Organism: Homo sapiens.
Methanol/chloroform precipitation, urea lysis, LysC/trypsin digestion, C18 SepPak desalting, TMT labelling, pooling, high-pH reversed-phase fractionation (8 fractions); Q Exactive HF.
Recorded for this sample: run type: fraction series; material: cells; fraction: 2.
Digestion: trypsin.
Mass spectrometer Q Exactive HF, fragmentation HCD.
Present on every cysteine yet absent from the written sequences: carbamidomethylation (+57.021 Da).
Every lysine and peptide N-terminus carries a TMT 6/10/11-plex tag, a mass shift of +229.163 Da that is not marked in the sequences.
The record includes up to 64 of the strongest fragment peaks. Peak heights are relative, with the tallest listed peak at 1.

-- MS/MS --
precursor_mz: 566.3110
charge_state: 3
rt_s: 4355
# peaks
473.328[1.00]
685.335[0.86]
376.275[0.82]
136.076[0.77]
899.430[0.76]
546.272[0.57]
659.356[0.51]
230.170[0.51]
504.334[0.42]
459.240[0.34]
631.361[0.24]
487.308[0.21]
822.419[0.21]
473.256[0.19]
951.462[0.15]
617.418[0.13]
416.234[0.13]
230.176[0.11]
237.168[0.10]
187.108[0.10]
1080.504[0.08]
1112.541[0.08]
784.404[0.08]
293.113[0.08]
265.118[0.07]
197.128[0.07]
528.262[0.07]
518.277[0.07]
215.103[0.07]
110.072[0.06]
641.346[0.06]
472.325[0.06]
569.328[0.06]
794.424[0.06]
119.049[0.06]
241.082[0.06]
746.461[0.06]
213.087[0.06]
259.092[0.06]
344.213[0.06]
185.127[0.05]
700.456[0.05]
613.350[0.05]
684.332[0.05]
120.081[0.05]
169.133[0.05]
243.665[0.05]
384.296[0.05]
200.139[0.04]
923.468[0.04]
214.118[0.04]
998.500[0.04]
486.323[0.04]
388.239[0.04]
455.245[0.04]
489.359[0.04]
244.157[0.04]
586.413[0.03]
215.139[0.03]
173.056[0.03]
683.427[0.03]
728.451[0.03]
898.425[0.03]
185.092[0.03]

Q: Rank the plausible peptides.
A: NDSIYEELQK (confidence 99%)

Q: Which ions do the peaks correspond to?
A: Y immonium at 136.076, intact tag at 230.170, int. EE-H2O at 241.082, y2-NH3 2+ at 244.157, int. EE at 259.092, int. YE-CO at 265.118, int. YE at 293.113, b1 at 344.213, y1 at 376.275, b2 at 459.240, y2-H2O at 486.323, y2-NH3 at 487.308, y2 at 504.334, a3 at 518.277, b3-H2O at 528.262, b3 at 546.272, y3 at 617.418, a4 at 631.361, b4-H2O at 641.346, b4 at 659.356, y4-H2O at 728.451, y4 at 746.461, a5 at 794.424, b5 at 822.419, a6 at 923.468, b6 at 951.462, b7 at 1080.504
Further peaks fit a co-eluting peptide: GEGPDVDVNLPK, charge 3, m/z 566.65; its peaks: b2 at 416.234, b3 at 473.256, y2 at 473.328, y3 at 586.413, b5 at 685.335, y4 at 700.456, b6 at 784.404, b7 at 899.430, b8 at 998.500, b9 at 1112.541